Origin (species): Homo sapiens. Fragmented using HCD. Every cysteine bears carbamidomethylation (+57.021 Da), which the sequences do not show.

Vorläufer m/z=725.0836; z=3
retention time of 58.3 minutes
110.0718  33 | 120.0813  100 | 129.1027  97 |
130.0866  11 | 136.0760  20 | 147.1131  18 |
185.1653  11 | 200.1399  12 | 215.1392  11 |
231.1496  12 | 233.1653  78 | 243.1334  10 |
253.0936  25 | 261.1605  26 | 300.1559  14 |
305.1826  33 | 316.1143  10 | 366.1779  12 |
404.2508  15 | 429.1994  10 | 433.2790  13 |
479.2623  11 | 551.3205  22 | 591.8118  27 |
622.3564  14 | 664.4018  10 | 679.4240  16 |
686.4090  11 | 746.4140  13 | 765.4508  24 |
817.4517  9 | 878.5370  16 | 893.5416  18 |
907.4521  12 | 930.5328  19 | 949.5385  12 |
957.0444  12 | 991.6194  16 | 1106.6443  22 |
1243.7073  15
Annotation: 147.1131 is y1 +K, 305.1826 is y3 +SA, 404.2508 is y4 +V, 551.3205 is y5 +F, 664.4018 is y6 +I, 765.4508 is y7 +T, 878.5370 is y8 +L, 991.6194 is y9 +L, 1106.6443 is y10 +D, 1243.7073 is y11 +H, 622.3564 is y11++, 949.5385 is y17++, 817.4517 is b7, 930.5328 is b8 +I, 591.8118 is b10++ +HD, 129.1027 is y1-H2O, 130.0866 is y1-NH3, 200.1399 is y2-H2O, 746.4140 is b13-H2O++, 215.1392 is internal LT, 233.1653 is internal FL-CO, 243.1334 is internal LE, 253.0936 is internal HD, 261.1605 is internal FL, 300.1559 is internal LEG, 316.1143 is internal EGE, 366.1779 is internal IHD, 429.1994 is internal LEGE, 479.2623 is internal LIHD, 110.0718 is imm(H), 120.0813 is imm(F)
Possible sequences:
1) KFLEGELIHDLLTIFVSAK - confident, 99%
PTMs: none
Chemical formula: C103H165N23O28
Calculated mass: 2172.2194 Da
Explained intensity: 86%
Cleavages seen: 12 of 18
Source protein: Eukaryotic translation initiation factor 3 subunit M (EIF3M, Q7L2H7)